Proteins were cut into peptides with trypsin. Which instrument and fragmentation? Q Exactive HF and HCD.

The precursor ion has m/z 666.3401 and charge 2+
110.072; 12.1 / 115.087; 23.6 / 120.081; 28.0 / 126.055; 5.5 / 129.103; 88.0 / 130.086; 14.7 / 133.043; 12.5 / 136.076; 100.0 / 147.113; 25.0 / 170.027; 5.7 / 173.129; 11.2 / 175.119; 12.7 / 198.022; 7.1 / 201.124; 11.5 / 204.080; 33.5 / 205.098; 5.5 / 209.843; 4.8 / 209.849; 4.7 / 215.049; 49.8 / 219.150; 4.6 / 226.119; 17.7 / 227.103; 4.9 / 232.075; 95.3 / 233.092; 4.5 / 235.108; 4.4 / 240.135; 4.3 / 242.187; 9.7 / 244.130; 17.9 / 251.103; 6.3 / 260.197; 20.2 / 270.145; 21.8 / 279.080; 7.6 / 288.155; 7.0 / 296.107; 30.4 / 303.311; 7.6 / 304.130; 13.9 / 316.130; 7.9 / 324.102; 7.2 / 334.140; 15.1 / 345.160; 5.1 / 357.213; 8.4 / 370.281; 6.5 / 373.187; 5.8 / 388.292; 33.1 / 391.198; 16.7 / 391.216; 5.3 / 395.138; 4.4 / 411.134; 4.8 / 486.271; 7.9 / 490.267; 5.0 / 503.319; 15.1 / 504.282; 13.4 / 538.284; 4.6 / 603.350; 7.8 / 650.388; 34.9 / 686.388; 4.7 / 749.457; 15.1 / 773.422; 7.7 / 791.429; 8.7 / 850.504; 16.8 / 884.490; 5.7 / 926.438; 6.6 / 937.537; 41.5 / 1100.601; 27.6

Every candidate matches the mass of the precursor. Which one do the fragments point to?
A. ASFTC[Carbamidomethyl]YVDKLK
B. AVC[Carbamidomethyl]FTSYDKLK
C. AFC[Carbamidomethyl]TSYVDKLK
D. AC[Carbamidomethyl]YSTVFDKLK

D, i.e. AC[Carbamidomethyl]YSTVFDKLK. Series b and y, matched ions: 4 for A, 4 for B, 4 for C and 11 for D.

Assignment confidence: 99%
Ion assignments: 120.081 -> immonium F | 129.103 -> y1-H2O | 130.086 -> y1-NH3 | 133.043 -> immonium C(cam) | 136.076 -> immonium Y | 147.113 -> y1 | 173.129 -> int TV-CO | 201.124 -> int TV | 204.080 -> a2 | 232.075 -> b2 | 233.092 -> int YS-H2O | 242.187 -> y2-H2O | 244.130 -> int DK | 251.103 -> int YS | 260.197 -> y2 | 270.145 -> int STV-H2O | 288.155 -> int STV | 296.107 -> int C[Carbamidomethyl]Y-CO | 324.102 -> int C[Carbamidomethyl]Y | 357.213 -> int DKL | 370.281 -> y3-H2O | 388.292 -> y3 | 391.198 -> int FDK | 395.138 -> b3 | 411.134 -> int C[Carbamidomethyl]YS | 490.267 -> int VFDK | 503.319 -> y4 | 504.282 -> int FDKL | 650.388 -> y5 | 749.457 -> y6 | 850.504 -> y7 | 937.537 -> y8 | 1100.601 -> y9